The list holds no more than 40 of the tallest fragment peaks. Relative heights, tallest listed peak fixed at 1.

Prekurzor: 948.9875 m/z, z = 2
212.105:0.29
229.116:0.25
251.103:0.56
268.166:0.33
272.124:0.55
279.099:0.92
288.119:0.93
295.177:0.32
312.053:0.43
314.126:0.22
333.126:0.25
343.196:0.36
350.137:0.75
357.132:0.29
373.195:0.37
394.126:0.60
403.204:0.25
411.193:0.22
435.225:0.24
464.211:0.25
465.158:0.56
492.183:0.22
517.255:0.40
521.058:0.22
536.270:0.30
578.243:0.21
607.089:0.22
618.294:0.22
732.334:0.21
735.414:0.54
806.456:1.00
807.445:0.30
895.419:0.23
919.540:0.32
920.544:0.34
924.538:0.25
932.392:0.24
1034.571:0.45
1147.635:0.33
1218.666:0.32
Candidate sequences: {"LTADYDALDIANRIGYI": "fairly confident"}
PTMs: none
Elemental formula: C85H133N21O28
Precursor error: -1.3 ppm
Matched intensity: 40%
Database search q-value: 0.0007
Neutral mass: 1895.960 Da
Order taken from the database: L1-D6, N12-I17
What each peak is:
268.166: b3-H2O
288.119: int. TAD
350.137: int. ADY
394.126: int. DYD
732.334: b7-H2O
735.414: y6
806.456: y7
919.540: y8
920.544: y8 iso1
1034.571: y9
1147.635: y10
1218.666: y11

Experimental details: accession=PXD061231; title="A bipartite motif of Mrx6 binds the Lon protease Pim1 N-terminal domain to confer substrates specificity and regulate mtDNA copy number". The sample originates from Saccharomyces cerevisiae. Recorded for this sample: material: mitochondria. The protease used was trypsin. Acquisition was done on impact II. Charge deconvolution was applied to those fragments whose charge was readable.